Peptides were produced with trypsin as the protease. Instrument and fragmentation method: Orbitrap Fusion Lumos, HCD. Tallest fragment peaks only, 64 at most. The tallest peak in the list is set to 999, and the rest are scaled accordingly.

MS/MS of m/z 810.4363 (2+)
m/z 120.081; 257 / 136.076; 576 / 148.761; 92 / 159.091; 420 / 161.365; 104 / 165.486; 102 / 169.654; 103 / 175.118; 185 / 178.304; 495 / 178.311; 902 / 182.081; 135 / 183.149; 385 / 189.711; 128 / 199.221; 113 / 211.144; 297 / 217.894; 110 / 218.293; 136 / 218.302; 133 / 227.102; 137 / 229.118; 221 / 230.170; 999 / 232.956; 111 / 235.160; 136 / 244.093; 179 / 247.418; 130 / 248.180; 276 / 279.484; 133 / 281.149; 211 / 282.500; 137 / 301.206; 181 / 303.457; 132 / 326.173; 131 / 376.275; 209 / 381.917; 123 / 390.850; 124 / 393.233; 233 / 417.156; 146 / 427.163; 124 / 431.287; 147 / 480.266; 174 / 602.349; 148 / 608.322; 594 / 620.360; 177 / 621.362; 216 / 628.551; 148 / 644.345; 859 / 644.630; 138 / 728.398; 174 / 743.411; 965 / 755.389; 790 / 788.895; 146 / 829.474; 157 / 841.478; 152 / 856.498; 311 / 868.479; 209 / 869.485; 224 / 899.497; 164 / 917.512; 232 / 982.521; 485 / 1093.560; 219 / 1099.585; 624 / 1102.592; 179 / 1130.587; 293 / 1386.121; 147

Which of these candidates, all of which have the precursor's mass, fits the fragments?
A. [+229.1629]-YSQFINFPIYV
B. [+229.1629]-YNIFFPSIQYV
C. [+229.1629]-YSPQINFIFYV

A fits best.

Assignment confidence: 99%
Matched peaks: {"120.081": "immonium F", "136.076": "immonium Y", "230.170": "intact tag", "281.149": "y2", "393.233": "b1", "480.266": "b2", "608.322": "b3", "755.389": "b4", "868.479": "b5", "869.485": "b5 13C", "982.521": "b6"}